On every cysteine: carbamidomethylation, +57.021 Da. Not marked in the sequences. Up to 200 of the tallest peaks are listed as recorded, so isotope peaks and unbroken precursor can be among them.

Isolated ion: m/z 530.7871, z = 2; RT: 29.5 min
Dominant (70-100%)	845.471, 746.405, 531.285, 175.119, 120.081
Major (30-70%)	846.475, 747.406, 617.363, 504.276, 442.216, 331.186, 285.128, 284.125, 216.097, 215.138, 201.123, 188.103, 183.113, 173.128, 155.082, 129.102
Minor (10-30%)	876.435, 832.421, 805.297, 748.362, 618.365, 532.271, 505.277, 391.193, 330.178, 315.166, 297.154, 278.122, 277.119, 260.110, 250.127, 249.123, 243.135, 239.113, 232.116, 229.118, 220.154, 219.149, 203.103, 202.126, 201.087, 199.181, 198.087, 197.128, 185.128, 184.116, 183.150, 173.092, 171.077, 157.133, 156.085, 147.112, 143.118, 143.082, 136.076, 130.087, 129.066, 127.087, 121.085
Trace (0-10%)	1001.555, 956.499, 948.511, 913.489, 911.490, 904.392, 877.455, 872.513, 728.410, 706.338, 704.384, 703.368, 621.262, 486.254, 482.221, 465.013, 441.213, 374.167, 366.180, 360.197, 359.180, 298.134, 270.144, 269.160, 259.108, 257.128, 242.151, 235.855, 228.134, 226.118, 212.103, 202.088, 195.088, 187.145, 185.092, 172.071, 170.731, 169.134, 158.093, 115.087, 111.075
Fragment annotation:
175.119	y1
391.193	y3
504.276	y4
617.363	y5
746.405	y6
845.471	y7
216.097	b2
315.166	b3
158.093	y1-NH3
374.167	y3-NH3
198.087	b2-H2O
297.154	b3-H2O
188.103	a2
505.277	y4 M+1
618.365	y5 M+1
747.406	y6 M+1
846.475	y7 M+1
Interpretation: NTVELLTDR
Confidence in the match: 99%
PTMs: none | Formula: C44H77N13O17 | Explained intensity: 28% | Bond coverage: 6 of 8 | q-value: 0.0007 | Species: Homo sapiens | Order not fixed by the main ion series: N1-T2, T7-D8

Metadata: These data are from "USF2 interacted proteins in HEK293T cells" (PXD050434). The origin of the sample is Homo sapiens. Recorded for this sample: strain: HEK293T; material: cells; genotype: overexpression of GFP-USF2; treatment: GFP-Trap pull-down (bait GFP-USF2); extract: GFP-Trap eluate. Digest: trypsin. Acquisition details: instrument Orbitrap Exploris 240, fragmentation HCD.